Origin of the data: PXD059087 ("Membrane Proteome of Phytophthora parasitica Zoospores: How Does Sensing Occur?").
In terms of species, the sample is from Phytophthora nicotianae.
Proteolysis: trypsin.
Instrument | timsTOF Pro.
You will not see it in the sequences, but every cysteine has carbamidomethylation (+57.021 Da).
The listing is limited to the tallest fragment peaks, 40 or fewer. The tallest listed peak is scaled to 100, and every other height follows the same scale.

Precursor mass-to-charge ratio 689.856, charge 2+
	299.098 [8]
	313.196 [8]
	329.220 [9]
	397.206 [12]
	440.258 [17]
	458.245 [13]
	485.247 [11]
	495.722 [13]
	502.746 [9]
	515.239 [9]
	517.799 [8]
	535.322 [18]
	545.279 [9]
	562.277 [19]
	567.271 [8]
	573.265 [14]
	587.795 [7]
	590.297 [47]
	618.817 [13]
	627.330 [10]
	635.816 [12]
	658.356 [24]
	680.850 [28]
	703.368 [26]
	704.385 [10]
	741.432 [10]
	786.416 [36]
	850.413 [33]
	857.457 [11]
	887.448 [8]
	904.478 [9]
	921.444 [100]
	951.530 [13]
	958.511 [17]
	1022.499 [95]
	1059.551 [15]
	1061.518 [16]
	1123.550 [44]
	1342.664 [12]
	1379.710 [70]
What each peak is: 440.258 is b5-18 | 502.746 is y9-18(2+) | 562.277 is y10(2+) | 573.265 is y5-17 | 590.297 is y5 | 618.817 is y11(2+) | 680.850 is parent-18(2+) | 703.368 is y6 | 786.416 is y7-64 | 850.413 is y7 | 857.457 is y8-64 | 921.444 is y8 | 1022.499 is y9 | 1059.551 is y10-64 | 1123.550 is y10
Call: AALTTAM[+15.9949]IDSNVR, probability 0.99
Mods: oxidation on M7; Molecular formula: C56H99N17O21S; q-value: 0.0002; Order taken from the database: D9-R13